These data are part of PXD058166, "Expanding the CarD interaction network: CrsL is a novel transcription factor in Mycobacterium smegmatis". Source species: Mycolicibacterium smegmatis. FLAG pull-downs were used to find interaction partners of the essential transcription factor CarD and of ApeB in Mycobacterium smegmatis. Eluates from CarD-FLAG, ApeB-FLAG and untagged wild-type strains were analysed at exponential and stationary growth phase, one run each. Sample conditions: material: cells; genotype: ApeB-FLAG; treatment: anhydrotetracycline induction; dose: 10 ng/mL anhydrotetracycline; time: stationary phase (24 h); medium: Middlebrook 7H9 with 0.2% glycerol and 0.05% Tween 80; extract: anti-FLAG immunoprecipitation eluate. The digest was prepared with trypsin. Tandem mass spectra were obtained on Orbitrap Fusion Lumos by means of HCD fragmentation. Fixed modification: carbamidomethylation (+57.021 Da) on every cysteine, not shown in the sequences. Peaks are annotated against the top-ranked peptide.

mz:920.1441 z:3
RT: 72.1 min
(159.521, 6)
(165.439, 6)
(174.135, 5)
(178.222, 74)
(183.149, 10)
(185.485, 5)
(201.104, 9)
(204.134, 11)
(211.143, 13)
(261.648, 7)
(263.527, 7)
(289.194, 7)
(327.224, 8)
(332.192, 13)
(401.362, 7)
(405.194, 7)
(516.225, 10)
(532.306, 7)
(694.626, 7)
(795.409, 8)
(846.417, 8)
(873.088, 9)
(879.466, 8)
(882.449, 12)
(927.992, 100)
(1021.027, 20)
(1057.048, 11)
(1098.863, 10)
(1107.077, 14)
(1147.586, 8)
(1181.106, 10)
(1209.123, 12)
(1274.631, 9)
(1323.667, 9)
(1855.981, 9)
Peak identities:
204.134 → y2+ +GK
332.192 → y4+ +GA
532.306 → y6+ +SL
879.466 → y17++
927.992 → y18++ +P
1021.027 → y19++ +W
1107.077 → y21++ +TA
1209.123 → y23++ +GF
1274.631 → y24++ +M
882.449 → y25+++ +P
211.143 → b2+ +LP
1147.586 → y12-NH3+
183.149 → a2+
Best hit: LPMGFTAWPPWRPGVLFTGDSLGAGK
Probability correct: 90%
PTMs: none
Calculated monoisotopic mass: 2757.4101 Da
Error: +0.1 ppm
Intensity explained: 50%
Cleavages seen: 10 of 25
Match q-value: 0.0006
Protein match: Geranylgeranyl reductase (MSMEI_0998, I7G7T9)
Precursor neutral mass: 2757.410 Da
Order not shown by the fragments: G4-F5, T6-A7, P10-D20, S21-L22, G23-A24, G25-K26